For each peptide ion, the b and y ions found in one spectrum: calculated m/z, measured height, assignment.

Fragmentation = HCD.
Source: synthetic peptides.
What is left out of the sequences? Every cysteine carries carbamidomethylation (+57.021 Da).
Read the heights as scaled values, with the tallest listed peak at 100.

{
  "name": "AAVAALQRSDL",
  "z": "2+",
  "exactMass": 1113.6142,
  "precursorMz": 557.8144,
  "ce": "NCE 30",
  "mass_to_charge": [132.102,143.081,242.150,247.129,313.187,366.206,384.224,401.725,437.243,486.777,490.262,492.267,497.308,618.321,731.405,781.468,802.442,868.500,873.479,972.547,983.527,1043.584],
  "rel": [22,22,59,4,26,2,16,3,3,8,15,6,4,41,54,4,77,4,100,16,10,2],
  "ion": ["y1","b2","b3","y2","b4","y6++","b5","y7++","y8++","y9++","y4","b10++","b6","y5","y6","b8","y7","b9","y8","y9","b10","y10"]
}

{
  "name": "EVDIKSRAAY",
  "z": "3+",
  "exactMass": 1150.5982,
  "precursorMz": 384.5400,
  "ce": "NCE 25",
  "mass_to_charge": [182.081,229.118,253.118,348.195,404.737,462.251,480.257,485.769,511.785,567.289,695.383],
  "rel": [25,4,2,30,45,100,2,2,11,30,17],
  "ion": ["y1","b2","y2","y6++","y7++","y8++","y4","b9++","y9++","y5","y6"]
}

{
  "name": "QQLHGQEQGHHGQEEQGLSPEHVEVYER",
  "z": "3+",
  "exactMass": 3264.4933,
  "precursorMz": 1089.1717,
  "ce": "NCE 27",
  "mass_to_charge": [175.119,257.124,370.208,507.267,862.380,926.409,993.464,1011.462,1054.978,1061.993,1157.559,1159.033,1244.591,1287.584,1380.124,1414.696,1448.653],
  "rel": [25,25,25,25,25,25,50,50,50,75,100,50,75,25,100,25,50],
  "ion": ["y1","b2","b3","b4","b15++","b16++","y17++","b18++","b19++","y18++","y9","y20++","y10","y22++","y24++","y12","y25++"]
}

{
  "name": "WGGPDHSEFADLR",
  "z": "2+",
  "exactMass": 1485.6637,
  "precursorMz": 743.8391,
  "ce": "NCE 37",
  "mass_to_charge": [175.119,244.108,288.203,301.130,403.230,474.267,487.738,513.209,593.778,621.336,622.289,650.268,650.799,737.300,750.378,837.410,974.469,1013.411,1089.496,1186.549,1199.475,1300.592],
  "rel": [16,2,100,3,2,2,6,1,2,7,10,3,10,2,7,25,14,5,5,2,5,3],
  "ion": ["y1","b2","y2","b3","y3","y4","y8++","b5","y10++","y5","y11++","b6","y12++","b7","y6","y7","y8","b9","y9","y10","b11","y12"]
}

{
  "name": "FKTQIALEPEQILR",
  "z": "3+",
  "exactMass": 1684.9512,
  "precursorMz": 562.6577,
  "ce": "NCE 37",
  "mass_to_charge": [175.119,276.171,288.203,309.684,345.203,377.218,378.224,401.287,499.287,505.277,529.346,618.361,658.388,689.398,755.441,802.482,884.484,931.525,997.568,1068.605],
  "rel": [22,9,13,2,2,2,47,16,3,8,46,7,31,14,100,5,9,2,7,2],
  "ion": ["y1","b2","y2","b5++","b6++","b3","y6++","y3","y8++","b4","y4","b5","y5","b6","y6","b7","y7","b8","y8","y9"]
}

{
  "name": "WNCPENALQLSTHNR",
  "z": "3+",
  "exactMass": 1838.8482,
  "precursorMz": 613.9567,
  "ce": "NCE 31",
  "mass_to_charge": [175.119,289.162,301.130,307.654,364.196,426.221,428.225,461.160,484.767,520.286,527.268,577.307,641.829,690.355,727.385,770.370,801.298,827.392,855.443,872.336,968.527,985.420,1039.564,1153.607,1282.650,1379.703],
  "rel": [11,13,28,4,4,17,8,15,10,3,26,12,8,100,81,52,10,15,62,12,27,3,13,11,3,3],
  "ion": ["y1","y2","b2","y5++","y6++","y3","y7++","b3","y8++","y9++","y4","y10++","y11++","y12++","y6","y13++","b6","y14++","y7","b7","y8","b8","y9","y10","y11","y12"]
}

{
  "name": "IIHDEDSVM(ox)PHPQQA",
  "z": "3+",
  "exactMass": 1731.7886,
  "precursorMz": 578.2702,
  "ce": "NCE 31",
  "mass_to_charge": [218.114,227.175,339.172,346.172,364.234,405.685,443.225,455.219,479.261,528.737,563.253,580.284,608.304,677.337,723.331,758.348,810.363,822.378,824.372,909.431,1056.467],
  "rel": [16,5,4,4,27,16,35,5,8,6,14,12,11,49,28,74,100,32,21,48,13],
  "ion": ["y2","b2","y6++","y3","b3","b7++","y4","b8++","b4","b9++","y10++","y5","b5","y6","b6","b13++","b7","b14++","y7","b8","b9"]
}

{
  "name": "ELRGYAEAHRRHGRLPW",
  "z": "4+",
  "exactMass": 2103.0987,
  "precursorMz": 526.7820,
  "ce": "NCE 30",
  "mass_to_charge": [205.097,302.150,383.211,399.235,405.564,415.234,429.243,447.237,461.262,472.257,492.924,495.936,550.290,563.965,569.298,601.659,619.320,628.357,634.010,670.353,690.357,765.415,819.400],
  "rel": [1,10,5,1,2,2,100,11,3,2,1,5,5,4,20,3,1,3,1,2,4,3,16],
  "ion": ["y1","y2","y6++","b3","y9+++","y3","y10+++","b11+++","y7++","y11+++","b12+++","y12+++","y13+++","b14+++","y14+++","b15+++","b5","y5","b16+++","b11++","b6","y6","b7"]
}

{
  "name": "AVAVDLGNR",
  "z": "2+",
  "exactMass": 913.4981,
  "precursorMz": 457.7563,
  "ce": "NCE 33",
  "mass_to_charge": [171.113,175.119,242.150,289.162,346.183,459.267,574.294,673.363,744.400],
  "rel": [62,6,28,1,14,48,62,36,100],
  "ion": ["b2","y1","b3","y2","y3","y4","y5","y6","y7"]
}